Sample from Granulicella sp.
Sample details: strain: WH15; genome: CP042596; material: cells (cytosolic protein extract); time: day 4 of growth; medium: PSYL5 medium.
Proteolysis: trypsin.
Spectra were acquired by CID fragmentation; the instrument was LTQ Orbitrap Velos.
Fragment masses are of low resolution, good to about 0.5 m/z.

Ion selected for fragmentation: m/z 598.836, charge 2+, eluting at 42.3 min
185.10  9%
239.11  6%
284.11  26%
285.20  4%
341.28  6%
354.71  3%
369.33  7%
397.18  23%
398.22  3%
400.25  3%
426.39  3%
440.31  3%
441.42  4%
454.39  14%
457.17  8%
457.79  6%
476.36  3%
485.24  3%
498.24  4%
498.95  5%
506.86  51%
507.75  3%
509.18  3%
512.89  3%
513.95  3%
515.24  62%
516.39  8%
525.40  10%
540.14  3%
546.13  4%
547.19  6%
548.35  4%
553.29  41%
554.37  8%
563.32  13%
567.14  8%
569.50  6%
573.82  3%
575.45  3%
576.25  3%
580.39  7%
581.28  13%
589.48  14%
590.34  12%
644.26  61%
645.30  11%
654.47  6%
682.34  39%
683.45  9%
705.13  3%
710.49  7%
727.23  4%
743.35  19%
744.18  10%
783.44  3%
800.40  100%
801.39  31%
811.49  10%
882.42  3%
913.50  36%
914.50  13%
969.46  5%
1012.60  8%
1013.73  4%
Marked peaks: y7 at 800.40, y4 at 515.24, y5 at 644.26, y9++ at 506.86, b6 at 553.29, b7 at 682.34, y8 at 913.50, y7 isotope at 801.39, b3 at 284.11, b4 at 397.18, y6 at 743.35, b5 at 454.39, y8 isotope at 914.50, y10++ at 563.32, y5 isotope at 645.30, y6 isotope at 744.18, a6 at 525.40, b7 isotope at 683.45, b2 at 185.10, y8++ at 457.17, b6 isotope at 554.37, y9 at 1012.60, y4 isotope at 516.39, a4 at 369.33, y4-NH3 at 498.24, y9 isotope at 1013.73, y7-NH3 at 783.44, b4 isotope at 398.22, y3-H2O at 400.25
Match: AIVLGVEPENR - 0.99
Matched intensity: 78% | Bond coverage: 7 of 10 | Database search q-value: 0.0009 | Measured neutral mass: 1195.657 Da | Residues whose order the peaks leave open: P8-R11